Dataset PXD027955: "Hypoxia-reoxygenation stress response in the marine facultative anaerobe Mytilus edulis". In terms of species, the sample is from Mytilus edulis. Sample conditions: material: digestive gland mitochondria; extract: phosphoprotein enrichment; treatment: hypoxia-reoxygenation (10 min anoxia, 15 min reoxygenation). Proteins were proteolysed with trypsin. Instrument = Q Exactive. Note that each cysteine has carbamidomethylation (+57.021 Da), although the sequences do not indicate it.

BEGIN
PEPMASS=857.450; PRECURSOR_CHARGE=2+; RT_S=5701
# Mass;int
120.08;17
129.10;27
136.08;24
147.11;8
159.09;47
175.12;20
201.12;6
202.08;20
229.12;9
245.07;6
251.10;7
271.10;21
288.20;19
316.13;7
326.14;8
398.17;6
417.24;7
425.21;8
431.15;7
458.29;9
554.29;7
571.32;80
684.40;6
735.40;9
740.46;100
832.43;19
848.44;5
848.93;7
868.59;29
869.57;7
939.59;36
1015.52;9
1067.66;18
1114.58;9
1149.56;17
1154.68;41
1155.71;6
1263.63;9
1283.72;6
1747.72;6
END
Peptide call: EDWESQAKPIIELR (prob. 0.90)
Elemental formula: C76H120N20O25
Calculated monoisotopic mass: 1712.8733 Da
Matched intensity: 47%
Species: Mytilus edulis
Measured neutral mass: 1712.885 Da
Residues whose order the peaks leave open: E1-D2, A7-K8, P9-I11
Identified fragments:
- imm W, 159.09
- y1, 175.12
- b2, 245.07
- y2, 288.20
- internal WE, 316.13
- y3, 417.24
- b3, 431.15
- y12²⁺, 735.40
- y6, 740.46
- precursor-H2O²⁺, 848.44
- precursor-NH3²⁺, 848.93
- y8, 939.59
- y9, 1067.66
- y10, 1154.68
- y11, 1283.72